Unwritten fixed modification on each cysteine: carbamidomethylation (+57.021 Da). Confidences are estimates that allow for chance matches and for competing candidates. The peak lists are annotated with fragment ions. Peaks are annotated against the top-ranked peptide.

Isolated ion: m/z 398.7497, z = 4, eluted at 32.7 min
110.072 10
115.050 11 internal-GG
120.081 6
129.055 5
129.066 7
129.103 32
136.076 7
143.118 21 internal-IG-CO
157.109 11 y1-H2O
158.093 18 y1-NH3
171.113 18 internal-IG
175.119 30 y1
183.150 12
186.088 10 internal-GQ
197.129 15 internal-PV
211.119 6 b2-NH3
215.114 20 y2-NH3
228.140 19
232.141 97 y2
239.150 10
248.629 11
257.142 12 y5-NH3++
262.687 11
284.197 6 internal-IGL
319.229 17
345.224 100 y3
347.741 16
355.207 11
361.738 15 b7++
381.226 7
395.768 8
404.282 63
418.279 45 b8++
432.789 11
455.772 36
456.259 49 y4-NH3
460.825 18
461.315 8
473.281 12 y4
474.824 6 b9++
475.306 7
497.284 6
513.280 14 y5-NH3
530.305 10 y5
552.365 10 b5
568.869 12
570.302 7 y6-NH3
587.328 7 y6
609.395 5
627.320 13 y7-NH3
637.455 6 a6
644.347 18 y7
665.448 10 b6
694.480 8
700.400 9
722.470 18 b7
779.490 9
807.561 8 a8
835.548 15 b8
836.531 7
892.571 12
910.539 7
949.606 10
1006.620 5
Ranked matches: {"ARKPVIGLLGGGQLGR": "99%"}
Modified residues: none
Chemical formula: C70H126N24O18
Bond coverage: 11 of 15
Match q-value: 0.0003

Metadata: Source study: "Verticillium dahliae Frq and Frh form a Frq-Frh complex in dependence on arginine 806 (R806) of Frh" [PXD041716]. The sample is from Verticillium dahliae JR2. Conditions of this sample: strain: JR2; material: mycelium; medium: simulated xylem medium (liquid); time: 2 days. Proteins were cut into peptides with trypsin. Instrument and fragmentation method: Q Exactive HF, HCD.